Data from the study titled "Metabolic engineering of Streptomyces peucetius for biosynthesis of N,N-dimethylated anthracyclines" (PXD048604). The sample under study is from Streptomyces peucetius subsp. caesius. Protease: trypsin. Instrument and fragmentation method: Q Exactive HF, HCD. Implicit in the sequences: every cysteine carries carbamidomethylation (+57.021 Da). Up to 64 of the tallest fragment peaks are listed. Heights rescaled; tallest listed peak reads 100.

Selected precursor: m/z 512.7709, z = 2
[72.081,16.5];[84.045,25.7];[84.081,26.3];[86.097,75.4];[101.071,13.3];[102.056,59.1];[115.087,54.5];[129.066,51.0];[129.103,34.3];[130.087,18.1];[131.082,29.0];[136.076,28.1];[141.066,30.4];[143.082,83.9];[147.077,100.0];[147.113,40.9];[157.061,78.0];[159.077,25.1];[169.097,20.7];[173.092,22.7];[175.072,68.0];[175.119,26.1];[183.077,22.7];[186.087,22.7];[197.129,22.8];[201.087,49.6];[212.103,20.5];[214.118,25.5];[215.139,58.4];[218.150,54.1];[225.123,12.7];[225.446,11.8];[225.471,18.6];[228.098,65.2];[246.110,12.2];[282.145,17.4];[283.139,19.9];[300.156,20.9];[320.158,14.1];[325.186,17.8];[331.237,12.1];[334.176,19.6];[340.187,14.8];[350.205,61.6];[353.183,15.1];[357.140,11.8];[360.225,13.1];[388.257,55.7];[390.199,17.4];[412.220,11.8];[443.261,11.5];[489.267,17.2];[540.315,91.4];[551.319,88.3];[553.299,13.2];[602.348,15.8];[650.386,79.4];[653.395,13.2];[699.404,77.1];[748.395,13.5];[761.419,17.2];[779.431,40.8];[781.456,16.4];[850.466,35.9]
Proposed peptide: SSAEVYGLAK
Certainty: 0.99
Lower-ranked matches: none found
Modified residues: none | Formula: C45H73N11O16 | Share of listed intensity explained: 58% | Bond coverage: 8 of 9 | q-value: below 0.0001 | Protein's organism: Streptomyces peucetius
Peak labels:
y(1)	147.113
y(2)	218.150
y(3)	331.237
y(4)	388.257
y(5)	551.319
y(6)	650.386
y(7)	779.431
y(8)	850.466
b(2)	175.072
b(3)	246.110
y(1)-H2O	129.103
y(1)-NH3	130.087
y(7)-H2O	761.419
b(2)-H2O	157.061
b(3)-H2O	228.098
b(4)-H2O	357.140
a(2)	147.077
int SA-CO	131.082
int SA-H2O	141.066
int SA	159.077
int AE-CO	173.092
int AE-H2O	183.077
int AE	201.087
int VYG	320.158
int YGL	334.176
imm V	72.081
imm E-H2O	84.045
imm K-NH3	84.081
imm L/I	86.097
imm E	102.056
imm Y	136.076
Looks chimeric with: EIGALPPQAK (2+, m/z 512.30): b(3) 300.156, y(4) 443.261, y(5) 540.315, y(6) 653.395, y(8) 781.456